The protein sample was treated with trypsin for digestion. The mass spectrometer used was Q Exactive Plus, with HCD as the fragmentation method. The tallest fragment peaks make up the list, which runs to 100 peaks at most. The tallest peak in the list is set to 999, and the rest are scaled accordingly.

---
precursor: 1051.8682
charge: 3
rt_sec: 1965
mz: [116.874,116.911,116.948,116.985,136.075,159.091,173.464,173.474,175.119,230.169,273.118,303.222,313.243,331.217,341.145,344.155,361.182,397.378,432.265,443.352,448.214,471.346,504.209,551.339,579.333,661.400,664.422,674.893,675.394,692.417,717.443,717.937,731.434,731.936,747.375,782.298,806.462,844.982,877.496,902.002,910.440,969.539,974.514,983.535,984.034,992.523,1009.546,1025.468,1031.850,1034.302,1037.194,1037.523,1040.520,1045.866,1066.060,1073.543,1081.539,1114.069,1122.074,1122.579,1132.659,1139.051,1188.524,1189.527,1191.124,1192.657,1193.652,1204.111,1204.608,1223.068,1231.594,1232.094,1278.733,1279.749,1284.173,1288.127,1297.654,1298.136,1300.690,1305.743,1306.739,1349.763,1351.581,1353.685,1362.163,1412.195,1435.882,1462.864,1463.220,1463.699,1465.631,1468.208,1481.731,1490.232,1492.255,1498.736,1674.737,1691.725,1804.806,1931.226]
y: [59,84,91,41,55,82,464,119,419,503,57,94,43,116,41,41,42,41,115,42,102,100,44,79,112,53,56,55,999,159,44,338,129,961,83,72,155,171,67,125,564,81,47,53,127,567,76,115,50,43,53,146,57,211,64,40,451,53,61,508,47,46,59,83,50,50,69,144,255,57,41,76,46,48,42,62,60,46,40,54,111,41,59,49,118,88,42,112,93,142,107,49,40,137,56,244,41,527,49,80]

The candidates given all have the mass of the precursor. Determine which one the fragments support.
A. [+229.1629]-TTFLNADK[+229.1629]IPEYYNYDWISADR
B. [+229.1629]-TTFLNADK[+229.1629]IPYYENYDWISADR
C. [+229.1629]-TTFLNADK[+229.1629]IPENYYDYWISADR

Result: C, [+229.1629]-TTFLNADK[+229.1629]IPENYYDYWISADR.

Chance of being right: 99%
Identified fragments: 675.394 (b8++), 731.936 (b9++), 992.523 (b7+), 910.440 (y7+), 1691.725 (y13+), 1122.579 (b15++), 230.169 (whole tag), 1081.539 (y15++), 175.119 (y1+), 1204.608 (b16++ M+1), 1045.866 (prec-H2O+++), 844.982 (b11++), 692.417 (b4+), 806.462 (b5+), 1204.111 (b16++), 1490.232 (b21++), 902.002 (b12++), 331.217 (b1+), 1025.468 (y8+), 432.265 (b2+), 1462.864 (b9+), 579.333 (b3+), 1465.631 (y11+), 448.214 (y4+), 471.346 (internal-K[+229.1629]I), 303.222 (a1+), 1412.195 (y21++), 747.375 (y6+), 1189.527 (y9+ M+1), 159.091 (imm(W)), 551.339 (a3+), 1232.094 (y18++ M+1), 782.298 (internal-PENYYD), 877.496 (b6+), 1288.127 (y19++), 1351.581 (y10+), 1188.524 (y9+), 1223.068 (y18-NH3++), 273.118 (y2-NH3+), 664.422 (a4+), 136.075 (imm(Y)), 983.535 (b13++), 1114.069 (b15-NH3++), 1804.806 (y14+), 1353.685 (b18++), 974.514 (b7-H2O+), 1139.051 (y16++), 504.209 (internal-PENY), 361.182 (y3+), 443.352 (internal-K[+229.1629]I-CO), 344.155 (y3-NH3+), 341.145 (internal-PEN), 1231.594 (y18++), 1481.731 (b21-NH3++)